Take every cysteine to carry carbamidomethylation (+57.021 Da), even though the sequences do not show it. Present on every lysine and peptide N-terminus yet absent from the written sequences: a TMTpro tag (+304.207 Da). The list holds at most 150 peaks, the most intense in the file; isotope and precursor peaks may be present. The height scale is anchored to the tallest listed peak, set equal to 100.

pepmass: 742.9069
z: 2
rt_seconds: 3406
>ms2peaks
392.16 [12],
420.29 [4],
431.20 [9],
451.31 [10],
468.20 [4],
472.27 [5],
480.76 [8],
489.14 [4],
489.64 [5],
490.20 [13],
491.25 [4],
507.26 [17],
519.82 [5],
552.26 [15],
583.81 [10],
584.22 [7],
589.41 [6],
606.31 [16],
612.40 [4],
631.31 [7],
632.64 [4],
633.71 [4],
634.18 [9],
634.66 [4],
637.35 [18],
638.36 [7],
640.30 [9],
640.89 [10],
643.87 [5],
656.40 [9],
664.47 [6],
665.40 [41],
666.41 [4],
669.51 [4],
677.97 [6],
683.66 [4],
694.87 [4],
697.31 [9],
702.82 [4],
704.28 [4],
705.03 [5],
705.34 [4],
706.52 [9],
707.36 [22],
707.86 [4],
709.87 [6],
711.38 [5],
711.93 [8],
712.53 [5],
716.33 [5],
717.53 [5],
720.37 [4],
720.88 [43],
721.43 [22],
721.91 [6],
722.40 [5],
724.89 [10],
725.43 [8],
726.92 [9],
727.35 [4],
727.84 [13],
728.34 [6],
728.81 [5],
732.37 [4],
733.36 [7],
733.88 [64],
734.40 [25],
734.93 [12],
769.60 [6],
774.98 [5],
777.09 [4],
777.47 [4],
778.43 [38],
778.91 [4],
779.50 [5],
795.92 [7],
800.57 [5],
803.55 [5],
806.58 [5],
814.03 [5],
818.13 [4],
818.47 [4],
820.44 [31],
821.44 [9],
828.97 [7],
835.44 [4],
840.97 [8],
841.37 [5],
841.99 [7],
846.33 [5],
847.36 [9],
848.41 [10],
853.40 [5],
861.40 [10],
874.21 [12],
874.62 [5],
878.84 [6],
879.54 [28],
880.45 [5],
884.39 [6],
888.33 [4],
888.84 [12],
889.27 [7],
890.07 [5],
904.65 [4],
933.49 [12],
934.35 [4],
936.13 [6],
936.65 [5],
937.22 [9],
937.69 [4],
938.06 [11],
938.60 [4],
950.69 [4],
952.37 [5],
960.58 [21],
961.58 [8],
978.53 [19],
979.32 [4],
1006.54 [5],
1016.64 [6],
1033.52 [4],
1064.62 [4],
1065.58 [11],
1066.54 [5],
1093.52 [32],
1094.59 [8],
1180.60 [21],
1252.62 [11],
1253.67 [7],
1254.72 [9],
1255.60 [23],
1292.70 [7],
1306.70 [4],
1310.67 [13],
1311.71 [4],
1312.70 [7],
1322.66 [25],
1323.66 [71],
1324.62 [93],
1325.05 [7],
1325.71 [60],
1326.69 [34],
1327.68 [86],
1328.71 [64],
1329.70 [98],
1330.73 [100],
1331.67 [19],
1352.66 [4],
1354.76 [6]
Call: SCILTVSGTSR
Confidence: near certain, 99%
PTMs: only the fixed ones; Calculated mass: 1483.7989 Da; Intensity explained: 26%; Precursor neutral mass: 1483.799 Da; Specificity: one end was not made by the enzyme; Residues the ladder does not order: G8-S10
Annotated peaks: 733.88 parent-H2O^2+ | 665.40 b3 | 778.43 b4 | 1093.52 y10 | 820.44 y8 | 879.54 b5 | 707.36 y7 | 960.58 b6-H2O | 978.53 b6 | 637.35 a3 | 507.26 y5 | 606.31 y6 | 552.26 b2 | 490.20 y5-NH3 | 1310.67 b10 | 392.16 b1 | 933.49 y9 | 1065.58 b7 | 861.40 b5-H2O | 821.44 y8 isotope | 1094.59 y10 isotope | 961.58 b6-H2O isotope | 1292.70 b10-H2O | 880.45 b5 isotope | 1066.54 b7 isotope | 934.35 y9 isotope | 1311.71 b10 isotope | 491.25 y5-NH3 isotope | 420.29 y4 | 666.41 b3 isotope

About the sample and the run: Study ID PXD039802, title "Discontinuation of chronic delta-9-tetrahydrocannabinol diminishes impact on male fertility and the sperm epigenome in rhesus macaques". Material from Macaca mulatta was analysed. Recorded for this sample: run type: fraction series; material: seminal fluid; mixed conditions: pre-THC, moderate THC, heavy THC and post-discontinuation samples plus pooled reference. The digest was prepared with trypsin. MS used: Orbitrap Fusion. The fragment scans are low resolution (about ±0.5 m/z).